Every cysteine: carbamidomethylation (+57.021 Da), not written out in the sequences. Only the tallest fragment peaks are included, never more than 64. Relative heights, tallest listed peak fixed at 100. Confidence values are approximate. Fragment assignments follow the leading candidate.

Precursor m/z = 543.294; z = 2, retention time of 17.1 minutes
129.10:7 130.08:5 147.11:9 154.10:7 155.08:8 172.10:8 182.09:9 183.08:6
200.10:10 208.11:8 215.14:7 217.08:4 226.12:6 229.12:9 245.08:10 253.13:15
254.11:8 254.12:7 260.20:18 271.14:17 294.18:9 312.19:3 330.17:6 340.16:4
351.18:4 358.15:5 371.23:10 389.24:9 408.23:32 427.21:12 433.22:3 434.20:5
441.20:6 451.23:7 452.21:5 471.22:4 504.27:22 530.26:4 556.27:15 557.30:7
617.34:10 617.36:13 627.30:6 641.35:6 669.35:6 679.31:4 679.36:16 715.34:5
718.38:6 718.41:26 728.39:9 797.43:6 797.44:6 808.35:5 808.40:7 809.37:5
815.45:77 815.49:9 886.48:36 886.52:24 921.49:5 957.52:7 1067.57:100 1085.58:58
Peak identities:
147.11  y1 +K
260.20  y2 +L
389.24  y3 +E
504.27  y4 +D
617.36  y5 +L
718.41  y6 +T
815.45  y7 +P
408.23  y7^2+
886.48  y8 +A
957.52  y9 +A
200.10  b2 +QA
271.14  b3 +A
129.10  y1-H2O
130.08  y1-NH3
371.23  y3-H2O
797.44  y7-H2O
182.09  b2-H2O
183.08  b2-NH3
253.13  b3-H2O
254.11  b3-NH3
451.23  b5-H2O
452.21  b5-NH3
679.36  b7-H2O
808.40  b8-H2O
809.37  b8-NH3
921.49  b9-H2O
172.10  a2
1085.58  prec
215.14  internal TL
217.08  internal DE-CO
229.12  internal LD
245.08  internal DE
294.18  internal PTL-H2O
312.19  internal PTL
330.17  internal TLD
427.21  internal PTLD
669.35  internal PTLDEL
Leading candidate: QAAPTLDELK - secure, 99%
Modified residues: none | Theoretical neutral mass: 1084.5764 Da | Observed mass: 1084.573 Da

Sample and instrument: Experimental condition: organism: Mycobacterium bovis BCG; medium: Sauton medium; extract: SDS-PAGE gel band, in-gel trypsin digest. The protein sample was treated with trypsin for digestion. Measurements were performed with TripleTOF 5600 as the instrument.